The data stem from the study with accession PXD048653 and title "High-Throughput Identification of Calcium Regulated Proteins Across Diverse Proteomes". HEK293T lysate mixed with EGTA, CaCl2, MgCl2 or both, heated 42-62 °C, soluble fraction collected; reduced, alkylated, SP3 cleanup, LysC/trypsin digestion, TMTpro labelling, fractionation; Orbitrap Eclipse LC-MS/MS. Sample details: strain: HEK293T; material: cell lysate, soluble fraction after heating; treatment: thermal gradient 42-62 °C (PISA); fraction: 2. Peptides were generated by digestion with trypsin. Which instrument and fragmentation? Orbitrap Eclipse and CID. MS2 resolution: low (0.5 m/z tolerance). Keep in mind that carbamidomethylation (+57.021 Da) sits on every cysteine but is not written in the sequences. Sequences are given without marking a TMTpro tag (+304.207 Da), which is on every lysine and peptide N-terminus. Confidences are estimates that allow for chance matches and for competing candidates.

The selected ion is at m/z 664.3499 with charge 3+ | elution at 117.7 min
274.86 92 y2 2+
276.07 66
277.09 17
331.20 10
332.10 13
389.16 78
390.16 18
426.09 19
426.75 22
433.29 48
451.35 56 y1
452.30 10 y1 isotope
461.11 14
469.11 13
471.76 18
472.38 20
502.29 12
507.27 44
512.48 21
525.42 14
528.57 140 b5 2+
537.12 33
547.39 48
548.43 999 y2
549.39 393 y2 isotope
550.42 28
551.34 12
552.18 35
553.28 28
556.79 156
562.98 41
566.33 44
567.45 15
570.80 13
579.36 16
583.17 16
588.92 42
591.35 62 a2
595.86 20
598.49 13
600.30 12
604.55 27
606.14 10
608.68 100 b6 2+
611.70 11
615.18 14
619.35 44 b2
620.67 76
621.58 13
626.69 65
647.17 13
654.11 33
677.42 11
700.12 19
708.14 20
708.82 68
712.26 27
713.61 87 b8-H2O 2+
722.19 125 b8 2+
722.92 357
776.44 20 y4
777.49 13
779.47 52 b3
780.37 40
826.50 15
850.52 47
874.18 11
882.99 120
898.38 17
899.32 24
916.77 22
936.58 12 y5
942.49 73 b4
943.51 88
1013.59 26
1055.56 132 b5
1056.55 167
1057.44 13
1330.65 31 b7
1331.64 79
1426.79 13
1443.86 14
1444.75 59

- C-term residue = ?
  Lysine (K).

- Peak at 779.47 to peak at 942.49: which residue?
  The spacing comes out at 163.02. That corresponds to tyrosine (Y), residue mass 163.06.

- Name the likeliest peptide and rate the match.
  QWCYLCDLPK 99%

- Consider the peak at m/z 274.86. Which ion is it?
  The m/z 274.86 peak is y2 2+, meaning the last 2 residues (PK), charge 2+.

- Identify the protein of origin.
  Interferon regulatory factor 2-binding protein 1 (IRF2BP1, Q8IU81), residues 10 to 19.

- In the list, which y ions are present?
  y1, y2, y4 and y5.